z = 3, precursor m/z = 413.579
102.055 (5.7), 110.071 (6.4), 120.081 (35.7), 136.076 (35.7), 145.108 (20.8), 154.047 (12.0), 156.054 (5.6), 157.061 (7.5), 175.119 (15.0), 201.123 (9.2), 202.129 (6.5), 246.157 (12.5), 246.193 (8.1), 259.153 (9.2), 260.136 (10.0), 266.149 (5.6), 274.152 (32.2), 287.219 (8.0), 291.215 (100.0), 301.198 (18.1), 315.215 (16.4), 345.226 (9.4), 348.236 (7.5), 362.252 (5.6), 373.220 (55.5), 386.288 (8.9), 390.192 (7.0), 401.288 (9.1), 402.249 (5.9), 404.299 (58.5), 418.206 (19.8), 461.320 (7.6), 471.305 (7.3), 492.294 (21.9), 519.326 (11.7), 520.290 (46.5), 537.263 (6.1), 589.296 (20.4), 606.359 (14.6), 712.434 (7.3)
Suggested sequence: (itraq4)-EVFISDLK(itraq4) - 0.99
Theoretical neutral mass: 1237.7162 Da
Share of listed intensity explained: 62%
Bonds covered: 7 of 7
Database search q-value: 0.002
Protein: Fibrous sheath-interacting protein 2 (Fsip2, A2ARZ3)
Organism: Mus musculus
Assignments:
102.055 (5.7) <Imm-E>, 110.071 (6.4) <unassigned>, 120.081 (35.7) <Imm-F>, 136.076 (35.7) <unassigned>, 145.108 (20.8) <whole tag>, 154.047 (12.0) <unassigned>, 156.054 (5.6) <unassigned>, 157.061 (7.5) <unassigned>, 175.119 (15.0) <unassigned>, 201.123 (9.2) <IS internal>, 202.129 (6.5) <unassigned>, 246.157 (12.5) <a1>, 246.193 (8.1) <unassigned>, 259.153 (9.2) <unassigned>, 260.136 (10.0) <unassigned>, 266.149 (5.6) <unassigned>, 274.152 (32.2) <b1>, 287.219 (8.0) <unassigned>, 291.215 (100.0) <y1>, 301.198 (18.1) <unassigned>, 315.215 (16.4) <unassigned>, 345.226 (9.4) <a2>, 348.236 (7.5) <unassigned>, 362.252 (5.6) <unassigned>, 373.220 (55.5) <b2>, 386.288 (8.9) <y2-H2O>, 390.192 (7.0) <unassigned>, 401.288 (9.1) <unassigned>, 402.249 (5.9) <unassigned>, 404.299 (58.5) <y2>, 418.206 (19.8) <unassigned>, 461.320 (7.6) <unassigned>, 471.305 (7.3) <unassigned>, 492.294 (21.9) <a3>, 519.326 (11.7) <y3>, 520.290 (46.5) <b3>, 537.263 (6.1) <unassigned>, 589.296 (20.4) <unassigned>, 606.359 (14.6) <y4>, 712.434 (7.3) <unassigned>

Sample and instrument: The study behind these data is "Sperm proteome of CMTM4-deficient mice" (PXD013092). This sample is of Mus musculus origin. The sample: material: sperm; itraq mix: Cmtm4 knockout and wild type. Proteolysis was carried out with trypsin. For these measurements the instrument was Q Exactive.